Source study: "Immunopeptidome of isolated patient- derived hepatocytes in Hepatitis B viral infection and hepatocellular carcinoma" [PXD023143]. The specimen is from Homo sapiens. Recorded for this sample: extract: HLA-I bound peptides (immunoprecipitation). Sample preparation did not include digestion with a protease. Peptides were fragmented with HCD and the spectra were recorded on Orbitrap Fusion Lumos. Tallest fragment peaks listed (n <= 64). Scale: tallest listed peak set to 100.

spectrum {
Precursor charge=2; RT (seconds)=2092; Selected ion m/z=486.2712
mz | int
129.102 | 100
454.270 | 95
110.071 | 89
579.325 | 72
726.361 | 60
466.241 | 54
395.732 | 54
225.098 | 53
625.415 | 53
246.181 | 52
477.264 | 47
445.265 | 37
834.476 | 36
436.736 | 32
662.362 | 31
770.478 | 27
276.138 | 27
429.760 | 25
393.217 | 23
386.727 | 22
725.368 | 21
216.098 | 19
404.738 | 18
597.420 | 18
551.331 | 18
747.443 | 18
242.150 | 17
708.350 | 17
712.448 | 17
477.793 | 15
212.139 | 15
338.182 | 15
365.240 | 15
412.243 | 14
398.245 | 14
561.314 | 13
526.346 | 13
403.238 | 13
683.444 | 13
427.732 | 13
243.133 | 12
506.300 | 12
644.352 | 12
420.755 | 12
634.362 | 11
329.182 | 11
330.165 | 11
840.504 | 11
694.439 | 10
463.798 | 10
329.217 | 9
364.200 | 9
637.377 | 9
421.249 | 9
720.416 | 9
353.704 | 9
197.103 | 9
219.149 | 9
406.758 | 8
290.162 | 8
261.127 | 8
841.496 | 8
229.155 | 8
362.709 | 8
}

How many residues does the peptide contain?
8 amino acid residues.

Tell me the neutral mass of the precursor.
Applying (m/z − 1.00728) × 2 yields 970.528 Da.

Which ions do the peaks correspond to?
246.181 is y2, 393.217 is y3, 506.300 is y4, 634.362 is y5, 747.443 is y6, 834.476 is y7, 225.098 is b2, 338.182 is b3, 466.241 is b4, 579.325 is b5, 726.361 is b6, 427.732 is b7++, 229.155 is y2-NH3, 329.217 is y3-CH4SO, 683.444 is y6-CH4SO, 770.478 is y7-CH4SO, 561.314 is b5-H2O, 662.362 is b6-CH4SO, 708.350 is b6-H2O, 197.103 is a2, 551.331 is a5, 454.270 is precursor-CH4SO++, 477.264 is precursor-H2O++, 329.182 is internal SIQ, 110.071 is Imm-H

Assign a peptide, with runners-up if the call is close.
HSIQIM[+15.9949]KV (99%)

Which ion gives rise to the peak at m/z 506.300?
You are looking at y4 at m/z 506.300, which corresponds to the last 4 residues (IMKV), charge 1+.

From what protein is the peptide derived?
Large ribosomal subunit protein eL20 (RPL18A, Q02543), residues 122 to 129.

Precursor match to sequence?
The mass error is +0.9 ppm, as the calculated m/z is 486.2708.

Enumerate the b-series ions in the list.
b2, b3, b4, b5, b6 and b7.